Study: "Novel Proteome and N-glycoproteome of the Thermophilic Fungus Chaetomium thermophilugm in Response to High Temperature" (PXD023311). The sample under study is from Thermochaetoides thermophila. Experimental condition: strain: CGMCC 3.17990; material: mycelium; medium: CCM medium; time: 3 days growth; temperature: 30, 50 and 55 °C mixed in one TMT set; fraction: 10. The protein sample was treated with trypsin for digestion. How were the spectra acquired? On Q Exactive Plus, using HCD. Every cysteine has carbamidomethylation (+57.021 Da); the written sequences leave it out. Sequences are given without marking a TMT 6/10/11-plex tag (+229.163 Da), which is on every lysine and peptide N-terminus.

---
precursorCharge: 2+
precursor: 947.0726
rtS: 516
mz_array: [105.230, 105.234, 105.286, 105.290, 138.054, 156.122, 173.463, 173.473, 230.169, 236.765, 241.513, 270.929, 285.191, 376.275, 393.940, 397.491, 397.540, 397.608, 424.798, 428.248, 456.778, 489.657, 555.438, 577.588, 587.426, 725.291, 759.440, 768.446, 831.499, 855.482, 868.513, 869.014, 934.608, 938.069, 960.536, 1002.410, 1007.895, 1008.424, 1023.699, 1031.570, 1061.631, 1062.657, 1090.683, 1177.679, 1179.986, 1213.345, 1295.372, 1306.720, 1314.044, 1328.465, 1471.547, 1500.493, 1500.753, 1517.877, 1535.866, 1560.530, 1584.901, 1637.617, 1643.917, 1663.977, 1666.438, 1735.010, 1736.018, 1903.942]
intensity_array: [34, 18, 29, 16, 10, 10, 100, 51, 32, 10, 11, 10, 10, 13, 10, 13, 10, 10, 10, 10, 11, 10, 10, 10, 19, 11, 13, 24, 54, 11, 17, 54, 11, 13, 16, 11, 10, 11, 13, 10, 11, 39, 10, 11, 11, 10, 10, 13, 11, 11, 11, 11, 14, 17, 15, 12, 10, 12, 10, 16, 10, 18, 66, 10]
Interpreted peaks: 831.499 -> b3 | 1062.657 -> y5 | 230.169 -> cleaved tag | 587.426 -> b1 | 1517.877 -> b7 | 960.536 -> b4 | 938.069 -> parent-H2O++ | 1306.720 -> y7 | 759.440 -> b7++ | 376.275 -> y1 | 1177.679 -> y6 | 1031.570 -> b5
Suggested sequence: KEDEAKEK (0.99)
Modified residues: only the fixed ones | Calculated mass: 1892.1390 Da | Error: -4.4 ppm | Intensity explained: 22% | Residues whose order the peaks leave open: K6-E7